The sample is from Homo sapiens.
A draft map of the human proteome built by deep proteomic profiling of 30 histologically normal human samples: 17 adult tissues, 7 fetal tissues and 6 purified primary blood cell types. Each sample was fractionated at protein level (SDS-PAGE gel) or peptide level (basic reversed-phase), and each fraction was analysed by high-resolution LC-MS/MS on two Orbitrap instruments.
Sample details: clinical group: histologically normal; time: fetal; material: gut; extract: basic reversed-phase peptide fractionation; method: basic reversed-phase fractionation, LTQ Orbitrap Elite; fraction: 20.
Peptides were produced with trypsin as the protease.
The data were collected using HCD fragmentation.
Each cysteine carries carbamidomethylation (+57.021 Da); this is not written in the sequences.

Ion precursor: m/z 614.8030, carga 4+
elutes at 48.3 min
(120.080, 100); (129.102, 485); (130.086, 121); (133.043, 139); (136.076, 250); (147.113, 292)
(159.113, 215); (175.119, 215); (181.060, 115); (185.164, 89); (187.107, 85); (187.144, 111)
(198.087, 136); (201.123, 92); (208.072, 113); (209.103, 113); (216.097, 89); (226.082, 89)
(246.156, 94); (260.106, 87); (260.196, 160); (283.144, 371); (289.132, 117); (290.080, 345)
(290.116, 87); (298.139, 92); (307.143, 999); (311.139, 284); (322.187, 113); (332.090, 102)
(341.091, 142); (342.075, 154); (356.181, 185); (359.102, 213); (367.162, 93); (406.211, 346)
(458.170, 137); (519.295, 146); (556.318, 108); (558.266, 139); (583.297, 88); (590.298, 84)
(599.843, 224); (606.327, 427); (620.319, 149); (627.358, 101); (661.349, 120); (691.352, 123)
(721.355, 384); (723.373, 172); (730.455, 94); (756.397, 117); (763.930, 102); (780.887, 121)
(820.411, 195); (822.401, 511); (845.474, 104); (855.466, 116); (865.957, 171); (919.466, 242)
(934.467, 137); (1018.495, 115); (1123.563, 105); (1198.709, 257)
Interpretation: [Carbamyl]-N[Deamidated]MSVIAHVDHGKSTLTDSLVCK
Match confidence: almost certain, 99%
Could also be: none close
Formula: C102H170N30O36S2 | Precursor mass error: -0.3 ppm | Explained intensity: 46% | Observed mass: 2455.183 Da | Stretches of unproven order: N1-M2, S3-I5, A6-V8, H10-K12, S13-L15
Ion assignments: y1-H2O at 129.102 | y1-NH3 at 130.086 | immonium C(cam) at 133.043 | y1 at 147.113 | y2-H2O at 289.132 | b2 at 290.080 | y2-NH3 at 290.116 | y2 at 307.143 | int. IAH at 322.187 | b3-H2O at 359.102 | y3 at 406.211 | b4-H2O at 458.170 | y4 at 519.295 | y5 at 606.327 | y6 at 721.355 | y13 2+ at 723.373 | y14 2+ at 780.887 | y7 at 822.401 | y17 2+ at 934.467 | y10 at 1123.563